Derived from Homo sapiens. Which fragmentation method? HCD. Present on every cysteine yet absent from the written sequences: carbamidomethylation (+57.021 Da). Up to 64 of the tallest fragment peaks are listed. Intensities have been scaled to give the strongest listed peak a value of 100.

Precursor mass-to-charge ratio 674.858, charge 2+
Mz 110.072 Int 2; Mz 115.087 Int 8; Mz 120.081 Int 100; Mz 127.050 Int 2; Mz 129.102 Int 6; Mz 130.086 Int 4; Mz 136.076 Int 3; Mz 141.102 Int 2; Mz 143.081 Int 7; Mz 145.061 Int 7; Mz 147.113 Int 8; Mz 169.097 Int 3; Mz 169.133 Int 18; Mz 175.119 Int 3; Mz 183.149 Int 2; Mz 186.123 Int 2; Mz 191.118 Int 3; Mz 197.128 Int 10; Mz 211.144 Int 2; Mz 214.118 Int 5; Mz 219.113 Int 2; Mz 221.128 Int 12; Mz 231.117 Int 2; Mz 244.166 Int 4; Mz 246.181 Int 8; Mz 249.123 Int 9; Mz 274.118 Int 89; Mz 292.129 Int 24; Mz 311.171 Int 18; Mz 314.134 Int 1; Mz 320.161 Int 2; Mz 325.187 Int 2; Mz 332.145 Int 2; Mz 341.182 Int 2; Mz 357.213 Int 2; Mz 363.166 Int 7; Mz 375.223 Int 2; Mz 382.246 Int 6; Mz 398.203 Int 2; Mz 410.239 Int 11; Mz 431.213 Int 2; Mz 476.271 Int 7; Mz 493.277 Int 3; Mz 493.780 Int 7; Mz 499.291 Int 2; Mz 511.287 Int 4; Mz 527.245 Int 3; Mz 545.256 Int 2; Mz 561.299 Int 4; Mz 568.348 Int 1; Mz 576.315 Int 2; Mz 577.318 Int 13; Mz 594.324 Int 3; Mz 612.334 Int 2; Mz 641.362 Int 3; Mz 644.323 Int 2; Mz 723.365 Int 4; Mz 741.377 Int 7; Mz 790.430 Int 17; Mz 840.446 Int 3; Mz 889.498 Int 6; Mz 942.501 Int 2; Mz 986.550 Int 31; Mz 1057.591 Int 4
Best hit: (carb)-TFAPVNVTTEVK [0.99]
PTMs: carbamylation on the N-terminus
Monoisotopic mass: 1347.7034 Da
Matched intensity: 80%
Cleavages seen: 10 of 11
Neutral mass: 1347.701 Da
Residues whose order the peaks leave open: N6-V7
Assigned peaks:
  120.081 immonium F
  129.102 y1-H2O
  130.086 y1-NH3
  141.102 AP-CO internal
  145.061 b1
  147.113 y1
  169.097 AP internal
  169.133 PV-CO internal
  186.123 VN-CO internal
  191.118 FA-CO internal
  197.128 PV internal
  214.118 VN internal
  219.113 FA internal
  246.181 y2
  274.118 b2-H2O
  292.129 b2
  311.171 PVN internal
  314.134 TTE-H2O internal
  332.145 TTE internal
  357.213 y3-H2O
  363.166 b3
  375.223 y3
  410.239 PVNV internal
  431.213 VTTE internal
  476.271 y4
  493.780 y9^2
  511.287 PVNVT internal
  577.318 y5
  594.324 y11-NH3^2
  612.334 PVNVTT internal
  790.430 y7
  889.498 y8
  986.550 y9
  1057.591 y10